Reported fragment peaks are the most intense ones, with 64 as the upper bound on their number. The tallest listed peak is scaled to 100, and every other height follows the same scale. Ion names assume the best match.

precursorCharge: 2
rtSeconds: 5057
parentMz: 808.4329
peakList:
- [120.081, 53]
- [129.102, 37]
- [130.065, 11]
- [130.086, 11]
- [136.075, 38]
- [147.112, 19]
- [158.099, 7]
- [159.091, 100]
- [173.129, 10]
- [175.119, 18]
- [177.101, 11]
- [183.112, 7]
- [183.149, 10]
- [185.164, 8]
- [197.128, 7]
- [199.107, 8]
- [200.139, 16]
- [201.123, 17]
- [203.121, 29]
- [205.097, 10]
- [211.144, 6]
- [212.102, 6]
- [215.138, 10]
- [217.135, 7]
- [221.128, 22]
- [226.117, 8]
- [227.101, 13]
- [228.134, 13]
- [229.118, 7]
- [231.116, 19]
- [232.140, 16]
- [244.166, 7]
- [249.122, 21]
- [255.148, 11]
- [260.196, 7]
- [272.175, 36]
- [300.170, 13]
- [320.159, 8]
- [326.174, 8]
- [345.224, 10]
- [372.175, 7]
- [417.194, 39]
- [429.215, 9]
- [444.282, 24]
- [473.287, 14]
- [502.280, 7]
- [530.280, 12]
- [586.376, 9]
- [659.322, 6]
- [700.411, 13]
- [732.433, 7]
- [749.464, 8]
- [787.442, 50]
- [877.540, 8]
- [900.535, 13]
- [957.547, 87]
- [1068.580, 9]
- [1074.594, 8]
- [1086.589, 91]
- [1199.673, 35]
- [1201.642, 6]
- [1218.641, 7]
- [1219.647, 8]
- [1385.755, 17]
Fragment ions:
175.119 y1 +R
232.140 y2 +G
345.224 y3 +L
473.287 y4 +Q
700.411 y6 +NI
787.442 y7 +S
957.547 y9 +GL
1086.589 y10 +E
1199.673 y11 +L
1385.755 y12 +W
231.116 b2 +MV
417.194 b3 +W
530.280 b4 +L
659.322 b5 +E
1068.580 y10-H2O
203.121 a2
173.129 int. LS-CO
183.112 int. LS-H2O
200.139 int. NI-CO
201.123 int. LS
228.134 int. NI
272.175 int. WL-CO
300.170 int. WL
429.215 int. WLE
159.091 imm. W
Likeliest peptide: MVWLEGLSNIQLGR - confident
Theoretical neutral mass: 1614.8552 Da; Backbone bonds with an ion: 10 of 13

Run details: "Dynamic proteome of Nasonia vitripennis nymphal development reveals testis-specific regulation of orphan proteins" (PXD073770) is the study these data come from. Species sampled: Nasonia vitripennis. Protein cleavage by trypsin. Instrument of acquisition: Q Exactive HF.